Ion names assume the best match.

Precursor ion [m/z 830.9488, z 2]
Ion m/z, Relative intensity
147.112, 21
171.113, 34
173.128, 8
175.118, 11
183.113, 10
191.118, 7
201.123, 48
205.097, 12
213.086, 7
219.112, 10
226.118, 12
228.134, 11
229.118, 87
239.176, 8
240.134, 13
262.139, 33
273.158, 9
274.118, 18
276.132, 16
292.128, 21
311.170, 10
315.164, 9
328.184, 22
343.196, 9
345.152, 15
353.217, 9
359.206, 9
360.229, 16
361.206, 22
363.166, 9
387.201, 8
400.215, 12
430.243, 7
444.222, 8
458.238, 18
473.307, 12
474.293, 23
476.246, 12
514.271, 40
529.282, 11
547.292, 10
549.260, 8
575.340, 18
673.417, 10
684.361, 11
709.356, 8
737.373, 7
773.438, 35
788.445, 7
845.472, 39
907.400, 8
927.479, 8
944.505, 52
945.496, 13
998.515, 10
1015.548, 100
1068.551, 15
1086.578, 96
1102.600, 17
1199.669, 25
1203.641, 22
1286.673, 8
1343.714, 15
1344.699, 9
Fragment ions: y1+ (147.112), y2+ (262.139), y3+ (361.206), y4+ (474.293), y5+ (575.340), y7+ (773.438), y9+ (944.505), y10+ (1015.548), y12+ (1199.669), y14+ (1343.714), b2+ (171.113), y3-H2O+ (343.196), y9-NH3+ (927.479), y10-NH3+ (998.515), y15-NH3++ (737.373), b5-H2O+ (444.222), b12-H2O+ (1068.551), internal SL-CO (173.128), internal SL-H2O (183.113), internal AF-CO (191.118), internal SL (201.123), internal FG (205.097), internal AF (219.112), internal FGS-H2O (274.118), internal AFG (276.132), internal FGS (292.128), internal LVD (328.184), internal AFGS (363.166)
Matches:
- VAFGSLAANGPTTLVDK 99%
Modified residues: none | Chemical formula: C74H121N19O24 | Explained intensity: 50% | Source protein: Nuclear pore complex protein Nup50 (NUP50, Q9UKX7) | Residues: 111-127

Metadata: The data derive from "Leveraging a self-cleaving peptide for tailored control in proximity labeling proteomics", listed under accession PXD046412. The specimen is from Homo sapiens. Sample details: material: cells; extract: streptavidin pull-down of biotinylated proteins. Proteolytic enzyme: trypsin. What were the spectra measured on? Q Exactive HF. These are deconvoluted peaks, so an ion of higher charge, the precursor included, can appear at its 1+ m/z.